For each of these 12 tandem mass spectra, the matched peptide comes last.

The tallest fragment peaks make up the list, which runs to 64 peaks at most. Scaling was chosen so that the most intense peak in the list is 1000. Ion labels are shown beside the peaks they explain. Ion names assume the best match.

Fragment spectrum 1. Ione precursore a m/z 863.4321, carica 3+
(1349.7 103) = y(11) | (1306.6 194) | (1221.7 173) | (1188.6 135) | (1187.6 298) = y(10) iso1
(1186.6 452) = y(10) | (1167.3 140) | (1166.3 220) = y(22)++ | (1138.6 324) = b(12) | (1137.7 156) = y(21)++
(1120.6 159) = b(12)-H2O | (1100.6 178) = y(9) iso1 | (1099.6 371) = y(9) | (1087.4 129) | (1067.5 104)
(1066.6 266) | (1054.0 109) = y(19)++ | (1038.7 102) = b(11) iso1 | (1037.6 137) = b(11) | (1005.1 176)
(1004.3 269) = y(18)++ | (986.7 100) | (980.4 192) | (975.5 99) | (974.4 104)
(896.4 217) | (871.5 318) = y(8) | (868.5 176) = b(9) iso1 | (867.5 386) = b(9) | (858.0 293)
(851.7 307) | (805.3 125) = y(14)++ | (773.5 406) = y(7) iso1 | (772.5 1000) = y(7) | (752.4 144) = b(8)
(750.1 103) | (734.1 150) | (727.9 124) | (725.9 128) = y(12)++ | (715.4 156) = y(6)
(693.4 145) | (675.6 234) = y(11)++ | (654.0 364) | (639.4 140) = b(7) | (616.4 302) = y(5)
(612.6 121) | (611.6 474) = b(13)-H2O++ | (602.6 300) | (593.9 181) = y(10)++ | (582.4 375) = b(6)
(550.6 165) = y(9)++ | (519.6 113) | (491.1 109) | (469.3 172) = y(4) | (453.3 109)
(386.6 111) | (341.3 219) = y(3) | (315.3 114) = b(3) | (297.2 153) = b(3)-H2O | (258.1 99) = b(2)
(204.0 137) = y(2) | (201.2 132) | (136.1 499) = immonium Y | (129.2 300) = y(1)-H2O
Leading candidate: [+42.0106]-SKGPAVGIDLGTTYSC[+125.0477]VGVFQHGK
Chance of being right: 0.90
Observed mass: 2587.274 Da

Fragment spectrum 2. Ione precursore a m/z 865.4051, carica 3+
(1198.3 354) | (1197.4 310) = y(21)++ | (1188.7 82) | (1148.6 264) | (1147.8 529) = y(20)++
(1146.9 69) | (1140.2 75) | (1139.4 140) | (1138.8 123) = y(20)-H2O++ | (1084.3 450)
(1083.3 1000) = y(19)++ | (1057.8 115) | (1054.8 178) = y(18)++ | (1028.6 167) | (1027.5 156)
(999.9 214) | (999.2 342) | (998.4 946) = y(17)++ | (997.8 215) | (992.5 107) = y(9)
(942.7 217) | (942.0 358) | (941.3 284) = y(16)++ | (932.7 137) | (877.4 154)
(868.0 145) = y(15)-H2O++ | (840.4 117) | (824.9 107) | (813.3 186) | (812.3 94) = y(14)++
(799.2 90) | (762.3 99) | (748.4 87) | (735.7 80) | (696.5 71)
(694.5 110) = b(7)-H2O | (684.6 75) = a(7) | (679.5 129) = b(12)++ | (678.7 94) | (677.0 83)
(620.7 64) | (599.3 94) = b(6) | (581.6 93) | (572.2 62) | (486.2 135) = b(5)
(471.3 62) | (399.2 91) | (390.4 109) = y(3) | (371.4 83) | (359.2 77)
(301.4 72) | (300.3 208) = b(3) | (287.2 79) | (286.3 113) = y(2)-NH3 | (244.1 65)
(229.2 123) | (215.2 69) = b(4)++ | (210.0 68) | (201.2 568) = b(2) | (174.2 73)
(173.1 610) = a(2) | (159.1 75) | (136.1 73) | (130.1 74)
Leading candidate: SIVEGIIEEEEEDEEGSESISKR at M+1
Chance of being right: 0.90
Mods: none; Calculated mass: 2592.1926 Da; Observed mass: 2593.193 Da (M+1 peak)

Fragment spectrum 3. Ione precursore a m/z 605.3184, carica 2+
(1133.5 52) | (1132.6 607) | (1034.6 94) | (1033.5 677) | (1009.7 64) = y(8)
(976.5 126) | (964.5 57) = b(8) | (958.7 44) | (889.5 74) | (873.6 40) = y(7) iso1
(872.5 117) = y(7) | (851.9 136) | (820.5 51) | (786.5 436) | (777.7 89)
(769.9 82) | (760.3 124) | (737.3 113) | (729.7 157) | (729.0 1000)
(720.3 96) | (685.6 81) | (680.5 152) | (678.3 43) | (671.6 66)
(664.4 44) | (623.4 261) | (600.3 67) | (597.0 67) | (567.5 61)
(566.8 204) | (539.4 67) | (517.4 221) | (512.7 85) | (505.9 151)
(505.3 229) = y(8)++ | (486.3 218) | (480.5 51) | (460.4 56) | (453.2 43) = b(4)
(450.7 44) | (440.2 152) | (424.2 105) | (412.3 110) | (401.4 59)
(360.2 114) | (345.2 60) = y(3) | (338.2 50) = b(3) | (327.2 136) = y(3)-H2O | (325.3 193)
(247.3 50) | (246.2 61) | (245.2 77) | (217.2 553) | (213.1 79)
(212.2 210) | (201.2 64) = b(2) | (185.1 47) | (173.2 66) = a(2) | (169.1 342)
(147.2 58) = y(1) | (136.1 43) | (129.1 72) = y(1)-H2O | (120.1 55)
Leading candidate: SLHDALC[+125.0477]VVK
Chance of being right: 0.90
Observed mass: 1208.622 Da

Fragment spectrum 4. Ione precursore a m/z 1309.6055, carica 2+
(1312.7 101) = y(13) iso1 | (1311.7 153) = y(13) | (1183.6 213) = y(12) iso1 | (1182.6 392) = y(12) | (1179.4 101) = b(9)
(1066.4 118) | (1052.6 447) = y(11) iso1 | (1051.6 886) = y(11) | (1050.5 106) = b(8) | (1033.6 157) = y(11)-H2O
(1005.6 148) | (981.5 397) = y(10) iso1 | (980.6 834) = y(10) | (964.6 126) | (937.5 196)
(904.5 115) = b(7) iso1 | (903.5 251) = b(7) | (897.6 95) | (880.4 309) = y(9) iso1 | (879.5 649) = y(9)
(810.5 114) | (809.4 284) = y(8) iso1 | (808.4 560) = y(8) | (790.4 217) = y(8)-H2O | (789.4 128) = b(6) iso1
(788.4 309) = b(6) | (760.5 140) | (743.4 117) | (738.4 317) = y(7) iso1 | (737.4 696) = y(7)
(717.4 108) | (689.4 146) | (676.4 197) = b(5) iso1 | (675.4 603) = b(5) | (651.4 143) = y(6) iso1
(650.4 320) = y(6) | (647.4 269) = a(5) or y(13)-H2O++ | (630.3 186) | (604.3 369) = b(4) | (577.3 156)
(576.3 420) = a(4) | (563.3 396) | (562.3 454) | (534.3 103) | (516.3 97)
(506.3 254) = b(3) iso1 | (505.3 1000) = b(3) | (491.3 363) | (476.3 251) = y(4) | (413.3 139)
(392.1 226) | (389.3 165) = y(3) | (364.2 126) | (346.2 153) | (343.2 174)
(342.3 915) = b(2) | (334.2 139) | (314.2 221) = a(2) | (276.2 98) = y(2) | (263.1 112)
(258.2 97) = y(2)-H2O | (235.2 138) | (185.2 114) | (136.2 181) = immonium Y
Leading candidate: LC[+125.0477]YVALDFEQEMATAASSSSLEK
Chance of being right: 0.90
Observed mass: 2617.196 Da

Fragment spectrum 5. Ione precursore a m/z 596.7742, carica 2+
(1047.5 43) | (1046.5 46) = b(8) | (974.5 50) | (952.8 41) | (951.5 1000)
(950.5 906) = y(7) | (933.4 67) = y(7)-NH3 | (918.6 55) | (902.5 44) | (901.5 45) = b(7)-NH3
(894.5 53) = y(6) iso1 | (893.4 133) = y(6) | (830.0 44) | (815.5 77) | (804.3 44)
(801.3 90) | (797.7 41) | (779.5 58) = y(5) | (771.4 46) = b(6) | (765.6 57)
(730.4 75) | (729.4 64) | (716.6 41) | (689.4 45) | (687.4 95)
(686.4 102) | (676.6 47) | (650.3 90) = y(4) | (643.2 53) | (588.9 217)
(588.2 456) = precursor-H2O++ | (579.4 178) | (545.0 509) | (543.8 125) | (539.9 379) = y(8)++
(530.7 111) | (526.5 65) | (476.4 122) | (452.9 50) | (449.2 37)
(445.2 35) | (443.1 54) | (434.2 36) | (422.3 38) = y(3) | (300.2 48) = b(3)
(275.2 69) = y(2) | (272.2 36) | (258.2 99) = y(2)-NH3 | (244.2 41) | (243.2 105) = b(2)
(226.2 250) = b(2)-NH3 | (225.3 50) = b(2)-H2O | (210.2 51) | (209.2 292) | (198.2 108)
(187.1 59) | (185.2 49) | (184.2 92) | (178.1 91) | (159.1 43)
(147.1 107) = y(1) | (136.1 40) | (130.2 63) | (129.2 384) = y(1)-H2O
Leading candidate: NKGNEC[+125.0477]FQK
Chance of being right: 0.90
Observed mass: 1191.534 Da

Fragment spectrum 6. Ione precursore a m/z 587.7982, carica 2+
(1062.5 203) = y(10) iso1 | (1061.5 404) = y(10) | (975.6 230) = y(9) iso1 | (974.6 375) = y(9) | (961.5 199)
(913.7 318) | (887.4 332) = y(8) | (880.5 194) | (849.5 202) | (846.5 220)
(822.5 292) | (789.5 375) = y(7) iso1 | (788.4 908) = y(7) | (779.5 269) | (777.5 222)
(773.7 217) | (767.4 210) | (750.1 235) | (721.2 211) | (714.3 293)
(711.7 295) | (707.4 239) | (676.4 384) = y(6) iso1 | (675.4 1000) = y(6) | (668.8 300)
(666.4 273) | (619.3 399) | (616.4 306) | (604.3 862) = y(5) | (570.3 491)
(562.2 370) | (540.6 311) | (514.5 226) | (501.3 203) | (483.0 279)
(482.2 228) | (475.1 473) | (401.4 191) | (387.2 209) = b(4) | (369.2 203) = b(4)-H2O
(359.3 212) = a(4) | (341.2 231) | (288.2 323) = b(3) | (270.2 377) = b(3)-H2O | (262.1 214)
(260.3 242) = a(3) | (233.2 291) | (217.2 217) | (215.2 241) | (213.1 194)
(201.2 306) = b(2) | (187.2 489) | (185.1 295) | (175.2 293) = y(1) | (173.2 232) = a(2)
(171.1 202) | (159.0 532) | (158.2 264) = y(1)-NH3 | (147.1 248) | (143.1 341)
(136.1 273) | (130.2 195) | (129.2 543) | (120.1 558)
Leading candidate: ISSVLAGGSC[+125.0477]R
Chance of being right: 0.90
Observed mass: 1173.582 Da

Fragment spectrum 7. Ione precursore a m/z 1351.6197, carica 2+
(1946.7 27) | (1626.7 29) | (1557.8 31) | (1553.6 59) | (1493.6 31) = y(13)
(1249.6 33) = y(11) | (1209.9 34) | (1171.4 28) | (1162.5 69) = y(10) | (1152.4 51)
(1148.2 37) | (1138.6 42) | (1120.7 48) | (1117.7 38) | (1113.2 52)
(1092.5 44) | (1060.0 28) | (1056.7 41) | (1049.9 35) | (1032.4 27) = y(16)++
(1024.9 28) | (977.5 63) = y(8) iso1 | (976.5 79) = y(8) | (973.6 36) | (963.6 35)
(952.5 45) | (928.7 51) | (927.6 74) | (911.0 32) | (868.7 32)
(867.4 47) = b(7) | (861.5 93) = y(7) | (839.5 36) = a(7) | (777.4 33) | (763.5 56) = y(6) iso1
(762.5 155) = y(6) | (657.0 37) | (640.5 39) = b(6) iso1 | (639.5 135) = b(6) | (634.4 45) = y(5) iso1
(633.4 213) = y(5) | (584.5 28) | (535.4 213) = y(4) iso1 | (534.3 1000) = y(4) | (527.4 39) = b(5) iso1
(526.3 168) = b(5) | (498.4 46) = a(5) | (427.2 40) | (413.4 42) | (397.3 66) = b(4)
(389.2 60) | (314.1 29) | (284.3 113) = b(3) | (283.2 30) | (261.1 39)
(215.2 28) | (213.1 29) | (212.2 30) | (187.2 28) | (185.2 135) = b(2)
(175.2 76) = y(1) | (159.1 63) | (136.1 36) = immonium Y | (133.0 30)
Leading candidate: ALVLELC[+125.0477]C[+125.0477]NDESGEDVEVPYVR
Chance of being right: 0.90
Observed mass: 2701.225 Da

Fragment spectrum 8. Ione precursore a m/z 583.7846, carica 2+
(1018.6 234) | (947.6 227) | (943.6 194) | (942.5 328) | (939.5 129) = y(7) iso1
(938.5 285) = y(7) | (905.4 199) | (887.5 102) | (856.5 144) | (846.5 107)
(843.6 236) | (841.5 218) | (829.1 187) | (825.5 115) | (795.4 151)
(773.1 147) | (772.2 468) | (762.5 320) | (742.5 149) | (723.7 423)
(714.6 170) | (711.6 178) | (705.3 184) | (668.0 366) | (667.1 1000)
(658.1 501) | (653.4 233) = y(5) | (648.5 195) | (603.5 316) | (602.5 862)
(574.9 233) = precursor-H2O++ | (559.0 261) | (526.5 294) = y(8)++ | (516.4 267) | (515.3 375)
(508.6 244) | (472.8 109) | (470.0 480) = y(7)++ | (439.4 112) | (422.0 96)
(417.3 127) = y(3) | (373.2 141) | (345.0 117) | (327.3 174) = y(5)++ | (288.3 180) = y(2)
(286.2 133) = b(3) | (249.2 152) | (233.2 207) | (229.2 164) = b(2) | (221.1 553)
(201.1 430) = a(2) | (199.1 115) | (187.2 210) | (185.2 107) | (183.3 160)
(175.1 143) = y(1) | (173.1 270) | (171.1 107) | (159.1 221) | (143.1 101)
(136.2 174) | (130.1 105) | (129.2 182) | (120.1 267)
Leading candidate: DLGC[+125.0477]HVELR
Chance of being right: 0.90
Observed mass: 1165.555 Da

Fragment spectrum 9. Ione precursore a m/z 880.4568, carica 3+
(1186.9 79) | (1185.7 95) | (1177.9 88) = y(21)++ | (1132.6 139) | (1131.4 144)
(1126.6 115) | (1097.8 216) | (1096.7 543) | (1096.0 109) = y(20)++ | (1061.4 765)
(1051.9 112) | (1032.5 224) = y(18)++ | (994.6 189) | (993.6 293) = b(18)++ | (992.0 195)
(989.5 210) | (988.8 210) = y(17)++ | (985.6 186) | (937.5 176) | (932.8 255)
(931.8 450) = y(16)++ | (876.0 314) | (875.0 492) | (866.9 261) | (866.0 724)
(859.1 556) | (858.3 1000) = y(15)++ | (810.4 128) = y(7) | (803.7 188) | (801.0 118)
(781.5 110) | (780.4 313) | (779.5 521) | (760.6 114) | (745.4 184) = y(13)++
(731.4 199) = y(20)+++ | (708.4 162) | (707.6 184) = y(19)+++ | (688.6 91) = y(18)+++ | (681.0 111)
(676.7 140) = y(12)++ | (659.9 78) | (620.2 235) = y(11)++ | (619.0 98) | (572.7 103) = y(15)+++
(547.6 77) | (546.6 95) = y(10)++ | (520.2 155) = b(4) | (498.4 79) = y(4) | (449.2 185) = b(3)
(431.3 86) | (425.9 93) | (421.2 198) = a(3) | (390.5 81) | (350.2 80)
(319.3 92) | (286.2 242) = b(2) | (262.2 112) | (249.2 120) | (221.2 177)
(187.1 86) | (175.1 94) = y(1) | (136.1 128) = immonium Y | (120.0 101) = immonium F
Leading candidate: C[+125.0477]GYAGSNFPEHIFPALVGRPIIR
Chance of being right: 0.90
Observed mass: 2638.349 Da

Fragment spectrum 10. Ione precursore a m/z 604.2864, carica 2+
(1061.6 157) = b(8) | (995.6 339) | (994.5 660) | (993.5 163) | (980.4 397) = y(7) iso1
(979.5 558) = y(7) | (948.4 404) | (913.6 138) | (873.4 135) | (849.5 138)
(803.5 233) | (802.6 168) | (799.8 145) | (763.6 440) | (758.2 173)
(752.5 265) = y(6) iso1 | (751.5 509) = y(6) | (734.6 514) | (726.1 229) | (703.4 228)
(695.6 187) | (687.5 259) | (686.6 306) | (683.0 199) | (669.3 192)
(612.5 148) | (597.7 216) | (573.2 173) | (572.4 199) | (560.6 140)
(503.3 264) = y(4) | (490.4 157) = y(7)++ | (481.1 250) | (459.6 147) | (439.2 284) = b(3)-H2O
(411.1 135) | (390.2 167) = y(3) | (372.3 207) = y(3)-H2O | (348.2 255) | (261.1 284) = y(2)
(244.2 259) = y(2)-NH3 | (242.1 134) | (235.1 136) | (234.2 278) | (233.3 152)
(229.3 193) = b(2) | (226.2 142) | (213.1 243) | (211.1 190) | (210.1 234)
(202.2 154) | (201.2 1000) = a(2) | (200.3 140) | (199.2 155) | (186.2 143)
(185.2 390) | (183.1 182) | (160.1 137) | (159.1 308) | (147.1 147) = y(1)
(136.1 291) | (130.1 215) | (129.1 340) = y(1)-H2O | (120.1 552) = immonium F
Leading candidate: EVC[+125.0477]FTIENK
Chance of being right: 0.90
Observed mass: 1206.558 Da

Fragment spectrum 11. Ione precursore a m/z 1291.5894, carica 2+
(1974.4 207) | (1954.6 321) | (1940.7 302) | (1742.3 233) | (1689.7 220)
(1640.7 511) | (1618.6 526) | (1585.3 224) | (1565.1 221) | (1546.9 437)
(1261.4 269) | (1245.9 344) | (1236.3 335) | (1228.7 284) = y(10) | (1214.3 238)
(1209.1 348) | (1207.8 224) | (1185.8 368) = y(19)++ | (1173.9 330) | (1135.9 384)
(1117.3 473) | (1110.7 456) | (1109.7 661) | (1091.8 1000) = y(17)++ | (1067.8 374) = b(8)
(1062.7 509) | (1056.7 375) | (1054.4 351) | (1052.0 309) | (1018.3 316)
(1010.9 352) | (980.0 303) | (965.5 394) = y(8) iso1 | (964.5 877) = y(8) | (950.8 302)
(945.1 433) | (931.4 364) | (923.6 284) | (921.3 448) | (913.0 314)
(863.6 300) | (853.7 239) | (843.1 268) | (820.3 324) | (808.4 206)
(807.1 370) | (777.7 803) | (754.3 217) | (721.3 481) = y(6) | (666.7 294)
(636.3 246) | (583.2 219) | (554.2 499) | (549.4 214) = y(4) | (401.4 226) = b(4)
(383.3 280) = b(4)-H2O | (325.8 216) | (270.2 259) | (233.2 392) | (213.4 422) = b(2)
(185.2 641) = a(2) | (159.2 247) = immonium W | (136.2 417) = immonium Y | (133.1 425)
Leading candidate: LVTSPC[+125.0477]C[+125.0477]IVTSTYGWTANMER
Chance of being right: 0.90
Observed mass: 2581.164 Da

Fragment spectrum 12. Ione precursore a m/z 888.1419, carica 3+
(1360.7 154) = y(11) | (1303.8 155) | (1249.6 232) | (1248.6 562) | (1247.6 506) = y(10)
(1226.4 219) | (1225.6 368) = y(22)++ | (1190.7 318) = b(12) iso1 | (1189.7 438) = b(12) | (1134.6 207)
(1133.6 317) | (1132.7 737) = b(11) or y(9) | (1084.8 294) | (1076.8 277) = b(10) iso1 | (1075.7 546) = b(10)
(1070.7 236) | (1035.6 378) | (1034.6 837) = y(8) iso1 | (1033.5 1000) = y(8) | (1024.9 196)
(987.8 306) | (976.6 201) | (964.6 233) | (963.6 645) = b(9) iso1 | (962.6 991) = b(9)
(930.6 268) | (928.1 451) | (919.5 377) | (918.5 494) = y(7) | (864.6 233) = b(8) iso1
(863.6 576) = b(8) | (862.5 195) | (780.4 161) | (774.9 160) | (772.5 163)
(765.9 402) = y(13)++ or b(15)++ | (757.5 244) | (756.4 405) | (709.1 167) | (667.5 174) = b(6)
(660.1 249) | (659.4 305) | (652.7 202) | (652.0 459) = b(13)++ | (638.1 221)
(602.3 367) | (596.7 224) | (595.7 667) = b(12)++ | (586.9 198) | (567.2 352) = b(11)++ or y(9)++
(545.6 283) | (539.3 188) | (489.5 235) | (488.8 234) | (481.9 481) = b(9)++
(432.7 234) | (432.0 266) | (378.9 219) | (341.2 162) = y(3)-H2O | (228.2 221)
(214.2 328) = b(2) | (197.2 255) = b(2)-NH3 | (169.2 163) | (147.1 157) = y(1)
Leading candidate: VNPSRLPVVIGGLLDVDC[+125.0477]SEDVIK
Chance of being right: 0.90
Observed mass: 2661.404 Da

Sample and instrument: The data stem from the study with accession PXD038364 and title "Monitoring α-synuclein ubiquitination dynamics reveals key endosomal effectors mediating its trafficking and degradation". The material is from Homo sapiens. Anti-alpha-synuclein immunoprecipitation, on-bead reduction, iodoacetamide alkylation, SMART Digest trypsin at 70°C; nanoLC on 50 cm EasySpray column, 60 min gradient; Orbitrap Fusion Lumos or Q Exactive, HCD with ion trap MS2, label-free MaxQuant quantification. Protein digestion was performed with trypsin. The fragment scans are low resolution (about ±0.5 m/z).